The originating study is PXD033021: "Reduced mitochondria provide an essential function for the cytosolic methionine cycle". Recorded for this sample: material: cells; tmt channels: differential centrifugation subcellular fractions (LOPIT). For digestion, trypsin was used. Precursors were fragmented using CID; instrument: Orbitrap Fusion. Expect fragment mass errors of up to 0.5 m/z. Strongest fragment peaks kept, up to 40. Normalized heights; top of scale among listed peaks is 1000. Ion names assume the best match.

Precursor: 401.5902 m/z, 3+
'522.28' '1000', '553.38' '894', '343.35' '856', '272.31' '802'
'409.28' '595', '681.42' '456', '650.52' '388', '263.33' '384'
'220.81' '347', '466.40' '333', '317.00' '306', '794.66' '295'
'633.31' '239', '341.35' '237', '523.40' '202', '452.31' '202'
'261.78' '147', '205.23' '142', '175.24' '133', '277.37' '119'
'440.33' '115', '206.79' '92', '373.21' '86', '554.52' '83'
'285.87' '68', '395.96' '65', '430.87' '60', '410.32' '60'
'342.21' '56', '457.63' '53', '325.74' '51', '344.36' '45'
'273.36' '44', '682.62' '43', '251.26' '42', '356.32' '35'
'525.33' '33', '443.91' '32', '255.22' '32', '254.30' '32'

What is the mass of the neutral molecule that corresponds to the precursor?
Using (m/z − 1.00728) × 3, the mass is 1201.749 Da.

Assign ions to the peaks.
y(1) (175.24) | y(3)(2+) (205.23) | y(2)-H2O (254.30) | y(4)(2+) (261.78) | y(2) (272.31) | b(3)(2+) (277.37) | y(5)(2+) (325.74) | b(4)(2+) (341.35) | b(1) (343.35) | p-H2O(3+) (395.96) | y(3) (409.28) | y(3) iso1 (410.32) | y(7)(2+) (430.87) | b(2) (440.33) | b(6)(2+) (466.40) | y(4) (522.28) | y(4) iso1 (523.40) | a(3) (525.33) | b(3) (553.38) | b(3) iso1 (554.52) | y(5) (650.52) | b(4) (681.42) | b(5) (794.66)

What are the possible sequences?
  [TMT6plex]-LPIQLHPR | confident

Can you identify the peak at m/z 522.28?
At m/z 522.28: y(4), corresponding to the last 4 residues (LHPR), charge 1+.

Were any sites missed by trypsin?
No missed cleavages.

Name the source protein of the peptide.
Fe-hydrogenase (PAPYR_8158, A0ABQ8UGQ1), residues 36 to 43 (shared; other genes: 1).

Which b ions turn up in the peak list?
b1, b2, b3, b4, b5 and b6.